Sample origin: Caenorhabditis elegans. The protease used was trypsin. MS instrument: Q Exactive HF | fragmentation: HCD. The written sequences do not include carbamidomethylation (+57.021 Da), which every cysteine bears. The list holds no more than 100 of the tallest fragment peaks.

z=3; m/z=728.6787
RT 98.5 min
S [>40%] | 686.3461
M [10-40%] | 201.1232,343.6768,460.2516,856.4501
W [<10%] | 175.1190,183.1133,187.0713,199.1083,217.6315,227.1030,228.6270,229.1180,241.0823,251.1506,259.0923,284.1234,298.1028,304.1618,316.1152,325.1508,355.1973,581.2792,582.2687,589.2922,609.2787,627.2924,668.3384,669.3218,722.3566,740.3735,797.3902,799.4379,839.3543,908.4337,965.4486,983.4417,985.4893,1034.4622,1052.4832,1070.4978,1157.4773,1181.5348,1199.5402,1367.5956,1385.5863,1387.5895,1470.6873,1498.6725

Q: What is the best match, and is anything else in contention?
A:
1. EVNFHIGEGSEEGLPEGVER	0.99

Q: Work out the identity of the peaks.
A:
ion	m/z
y6+	686.3461
y6++	343.6768
y4+	460.2516
y8+	856.4501
a2+	201.1232
y1+	175.1190
y5+	589.2922
b13+	1385.5863
b5+	627.2924
y9+	985.4893
int PE	227.1030
b6+	740.3735
int PE-CO	199.1083
b5-H2O+	609.2787
int GE	187.0713
b13-H2O+	1367.5956
b11-H2O+	1181.5348
b6-H2O+	722.3566
int PEG	284.1234
int EE-H2O	241.0823
y6-NH3+	669.3218
b11+	1199.5402
b10-H2O+	1052.4832
b8-H2O+	908.4337
b2+	229.1180
int EEG	316.1152
y7+	799.4379
b7+	797.3902
b14+	1498.6725
b10+	1070.4978
b3-H2O+	325.1508
b9-H2O+	965.4486
int HI	251.1506
int EE	259.0923
b9+	983.4417
y6-H2O+	668.3384
y2+	304.1618
a14+	1470.6873
int EEG-H2O	298.1028